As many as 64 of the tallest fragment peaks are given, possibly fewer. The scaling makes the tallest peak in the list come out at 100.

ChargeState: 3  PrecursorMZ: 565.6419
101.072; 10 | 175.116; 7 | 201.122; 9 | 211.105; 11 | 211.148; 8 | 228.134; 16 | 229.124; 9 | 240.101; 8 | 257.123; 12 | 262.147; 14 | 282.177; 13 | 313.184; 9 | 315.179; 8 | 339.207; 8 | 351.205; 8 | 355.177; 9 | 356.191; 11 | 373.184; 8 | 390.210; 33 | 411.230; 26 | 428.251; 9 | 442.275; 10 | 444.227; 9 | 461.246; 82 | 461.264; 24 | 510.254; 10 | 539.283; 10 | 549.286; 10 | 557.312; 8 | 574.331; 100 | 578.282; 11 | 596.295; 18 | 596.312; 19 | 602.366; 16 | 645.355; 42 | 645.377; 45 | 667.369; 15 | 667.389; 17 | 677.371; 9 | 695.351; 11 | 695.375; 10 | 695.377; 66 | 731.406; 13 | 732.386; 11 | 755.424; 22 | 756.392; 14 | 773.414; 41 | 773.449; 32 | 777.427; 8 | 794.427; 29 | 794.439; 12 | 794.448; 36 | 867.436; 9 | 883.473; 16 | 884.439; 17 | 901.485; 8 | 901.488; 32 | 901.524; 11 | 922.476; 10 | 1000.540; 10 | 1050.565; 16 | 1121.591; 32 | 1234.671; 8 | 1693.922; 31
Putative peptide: PLAEQGVVQQAIAQSR (99%)
Modifications: none; Elemental formula: C72H123N23O24; Calculated mass: 1693.9111 Da; Precursor error: -4.3 ppm; Matched intensity: 58%; Measured neutral mass: 1693.904 Da; Stretches of unproven order: P1-L2
Ions assigned: {"101.072": "imm Q", "175.116": "y1", "211.148": "b2", "228.134": "VQ internal", "257.123": "QQ internal", "262.147": "y2", "282.177": "b3", "313.184": "QAI internal", "356.191": "VQQ internal", "373.184": "y3-NH3", "390.210": "y3", "411.230": "b4", "444.227": "y4-NH3", "461.246": "y4", "539.283": "b5", "557.312": "y5-NH3", "574.331": "y5", "578.282": "b6-H2O", "596.312": "b6", "645.377": "y6", "667.369": "a7", "677.371": "b7-H2O", "695.375": "b7", "755.424": "y7-H2O", "756.392": "y7-NH3", "773.414": "y7", "777.427": "b8-NH3", "794.439": "b8", "883.473": "y8-H2O", "884.439": "y8-NH3", "901.485": "y8", "922.476": "b9", "1000.540": "y9", "1050.565": "b10", "1121.591": "b11", "1234.671": "b12"}

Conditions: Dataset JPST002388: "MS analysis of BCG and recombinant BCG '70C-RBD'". Protein digestion was performed with trypsin. Instrument of acquisition: TripleTOF 5600.